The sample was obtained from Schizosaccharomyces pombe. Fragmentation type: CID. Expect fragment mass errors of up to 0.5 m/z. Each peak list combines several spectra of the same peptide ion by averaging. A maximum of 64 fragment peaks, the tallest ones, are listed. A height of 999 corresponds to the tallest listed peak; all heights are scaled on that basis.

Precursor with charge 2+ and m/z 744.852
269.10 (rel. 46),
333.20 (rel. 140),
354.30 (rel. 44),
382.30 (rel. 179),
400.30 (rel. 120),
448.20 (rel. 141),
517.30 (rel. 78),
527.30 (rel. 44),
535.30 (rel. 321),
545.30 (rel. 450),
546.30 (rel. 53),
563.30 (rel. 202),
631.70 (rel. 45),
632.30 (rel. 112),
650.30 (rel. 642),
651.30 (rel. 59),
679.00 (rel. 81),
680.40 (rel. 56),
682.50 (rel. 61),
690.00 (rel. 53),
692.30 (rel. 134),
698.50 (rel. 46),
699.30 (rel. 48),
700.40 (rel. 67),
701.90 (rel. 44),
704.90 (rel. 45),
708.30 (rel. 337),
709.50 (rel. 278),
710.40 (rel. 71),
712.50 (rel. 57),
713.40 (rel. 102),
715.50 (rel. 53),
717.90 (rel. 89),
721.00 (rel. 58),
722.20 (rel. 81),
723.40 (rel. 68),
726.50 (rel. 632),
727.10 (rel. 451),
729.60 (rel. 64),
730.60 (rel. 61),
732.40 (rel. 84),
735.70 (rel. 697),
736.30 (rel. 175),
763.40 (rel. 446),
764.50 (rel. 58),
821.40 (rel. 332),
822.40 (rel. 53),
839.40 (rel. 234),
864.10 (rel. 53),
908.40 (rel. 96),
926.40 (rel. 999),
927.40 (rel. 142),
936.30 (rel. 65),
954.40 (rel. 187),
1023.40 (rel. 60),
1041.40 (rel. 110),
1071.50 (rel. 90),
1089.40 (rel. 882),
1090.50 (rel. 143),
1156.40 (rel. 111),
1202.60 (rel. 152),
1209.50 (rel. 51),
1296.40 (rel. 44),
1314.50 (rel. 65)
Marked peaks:
269.10 b4-H2O+
333.20 y3+
382.30 b5-H2O+ or y7++
400.30 b5+
448.20 y4+
517.30 y5-H2O+
535.30 y5+
545.30 b6-H2O+ or y9++
563.30 b6+
632.30 y6-H2O+
650.30 y6+
651.30 y6+ M+1
679.00 y12-H2O++
708.30 b7-H2O+
726.50 b7+
735.70 precursor-H2O++
763.40 y7+
764.50 y7+ M+1
821.40 b8-H2O+
822.40 b8-H2O+ M+1
839.40 b8+
908.40 y8-H2O+
926.40 y8+
927.40 y8+ M+1
954.40 b9+
1023.40 b10-H2O+
1041.40 b10+
1071.50 y9-H2O+
1089.40 y9+
1090.50 y9+ M+1
1156.40 b11+
1202.60 y10+
1314.50 b13+
Best match: GGTALYYIDSDGTR (99%)
Molecular formula: C64H97N17O24; Matched intensity: 76%; Source protein: Probable proteasome subunit beta type-5 (pts1, P30655); Residues the ladder does not order: G1-A4, G12-T13